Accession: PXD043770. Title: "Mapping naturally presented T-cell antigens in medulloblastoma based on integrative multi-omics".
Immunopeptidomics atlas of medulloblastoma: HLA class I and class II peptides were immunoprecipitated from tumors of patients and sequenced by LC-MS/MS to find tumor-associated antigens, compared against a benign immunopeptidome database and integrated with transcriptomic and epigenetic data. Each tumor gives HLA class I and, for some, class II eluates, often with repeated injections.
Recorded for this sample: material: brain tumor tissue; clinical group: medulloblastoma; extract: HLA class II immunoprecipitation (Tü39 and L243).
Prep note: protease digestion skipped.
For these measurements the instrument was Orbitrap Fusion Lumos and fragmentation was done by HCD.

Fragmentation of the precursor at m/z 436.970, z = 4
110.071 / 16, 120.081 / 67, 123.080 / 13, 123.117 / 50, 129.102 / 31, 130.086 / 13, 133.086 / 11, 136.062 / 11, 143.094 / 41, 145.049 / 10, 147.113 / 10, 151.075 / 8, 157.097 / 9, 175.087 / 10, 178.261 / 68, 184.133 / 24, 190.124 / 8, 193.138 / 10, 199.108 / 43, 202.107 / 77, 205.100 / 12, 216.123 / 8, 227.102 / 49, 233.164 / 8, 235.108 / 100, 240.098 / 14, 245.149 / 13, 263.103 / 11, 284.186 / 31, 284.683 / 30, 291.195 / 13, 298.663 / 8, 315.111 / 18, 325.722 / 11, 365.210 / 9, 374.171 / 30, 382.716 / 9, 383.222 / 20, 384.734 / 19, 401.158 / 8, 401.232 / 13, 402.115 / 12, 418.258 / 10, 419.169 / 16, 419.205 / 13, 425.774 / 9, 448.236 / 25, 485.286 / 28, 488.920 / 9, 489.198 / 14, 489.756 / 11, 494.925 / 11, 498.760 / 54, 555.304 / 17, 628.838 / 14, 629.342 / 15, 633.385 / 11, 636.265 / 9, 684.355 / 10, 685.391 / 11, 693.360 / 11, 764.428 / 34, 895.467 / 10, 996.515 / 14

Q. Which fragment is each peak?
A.
147.11 y1
633.39 y5
764.43 y6
382.72 y6++
895.47 y7
448.24 y7++
996.52 y8
498.76 y8++
555.30 y9++
628.84 y10++
693.36 y11++
494.93 y12+++
263.10 b2
489.20 b4
636.27 b5
129.10 y1-H2O
130.09 y1-NH3
489.76 y8-H2O++
684.36 y11-H2O++
235.11 a2
374.17 FPE internal
120.08 F immonium
629.34 y10++ isotope

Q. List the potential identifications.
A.
1. DFPEFLTMMARKMK | 99%

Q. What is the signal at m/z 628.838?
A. m/z 628.838 corresponds to y10++, i.e. the last 10 residues (FLTMMARKMK), charge 2+.

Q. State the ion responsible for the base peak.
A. For m/z 235.108, the assignment is a2: the first 2 residues (DF), charge 1+, minus CO.